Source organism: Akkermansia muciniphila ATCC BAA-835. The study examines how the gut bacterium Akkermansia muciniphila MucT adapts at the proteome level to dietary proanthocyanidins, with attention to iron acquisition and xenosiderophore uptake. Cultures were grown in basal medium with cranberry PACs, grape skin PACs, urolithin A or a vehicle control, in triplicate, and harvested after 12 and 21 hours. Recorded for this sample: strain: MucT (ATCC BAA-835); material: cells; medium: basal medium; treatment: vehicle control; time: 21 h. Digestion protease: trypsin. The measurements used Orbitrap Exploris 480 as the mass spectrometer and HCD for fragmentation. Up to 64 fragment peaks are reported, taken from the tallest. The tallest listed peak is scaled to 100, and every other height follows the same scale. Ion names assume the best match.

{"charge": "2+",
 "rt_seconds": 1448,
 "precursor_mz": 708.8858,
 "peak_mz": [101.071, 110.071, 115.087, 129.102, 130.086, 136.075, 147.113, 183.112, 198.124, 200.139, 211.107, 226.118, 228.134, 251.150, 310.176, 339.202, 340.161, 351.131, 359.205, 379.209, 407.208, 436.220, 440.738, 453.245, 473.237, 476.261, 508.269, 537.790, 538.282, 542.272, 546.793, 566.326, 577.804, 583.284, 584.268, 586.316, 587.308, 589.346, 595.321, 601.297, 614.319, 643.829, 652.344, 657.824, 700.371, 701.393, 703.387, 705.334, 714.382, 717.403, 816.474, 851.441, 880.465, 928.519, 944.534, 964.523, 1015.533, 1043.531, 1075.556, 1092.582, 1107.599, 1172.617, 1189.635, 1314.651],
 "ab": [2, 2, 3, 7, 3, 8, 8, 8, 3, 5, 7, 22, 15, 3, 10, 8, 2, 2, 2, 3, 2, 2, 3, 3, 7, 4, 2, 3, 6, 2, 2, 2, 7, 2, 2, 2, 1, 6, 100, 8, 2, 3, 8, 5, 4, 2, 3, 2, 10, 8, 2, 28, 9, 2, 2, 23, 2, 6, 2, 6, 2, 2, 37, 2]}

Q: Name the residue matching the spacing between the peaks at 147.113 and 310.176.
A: With a residue mass of 163.063, tyrosine (Y) matches the gap of 163.063.

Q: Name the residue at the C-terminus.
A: Lysine (K).

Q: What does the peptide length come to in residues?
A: Length: 11 residues.

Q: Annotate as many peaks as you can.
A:
595.321	y9^2
1189.635	y9
851.441	y6
964.523	y7
226.118	int. PQ
228.134	b2
714.382	y5
310.176	y2
147.113	y1
652.344	y10^2
601.297	y4
717.403	int. PQIHLQ
339.202	int. PQI
136.075	imm(Y)
211.107	b2-17
473.237	y3
129.102	y1-18
1092.582	y8
589.346	int. PQIHL
538.282	y8-17^2
200.139	a2
476.261	int. PQIH
700.371	prec-17^2
643.829	y10-17^2
453.245	b4
130.086	y1-17
198.124	int. PQ-28
251.150	int. IH
703.387	b6
379.209	int. QIH
542.272	int. HLQY
546.793	y8^2
340.161	int. NPQ
566.326	b5
1075.556	y8-17
584.268	y4-17
944.534	b8
101.071	imm(Q)
583.284	y4-18
1107.599	b9
436.220	b4-17
816.474	b7
110.071	imm(H)
1172.617	y9-17

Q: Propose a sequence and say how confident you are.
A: LNPQIHLQYYK
How sure: 0.99
Runners-up: none

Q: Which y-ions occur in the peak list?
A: y1, y2, y3, y4, y5, y6, y7, y8, y9 and y10.

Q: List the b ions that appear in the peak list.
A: b2, b4, b5, b6, b7, b8 and b9.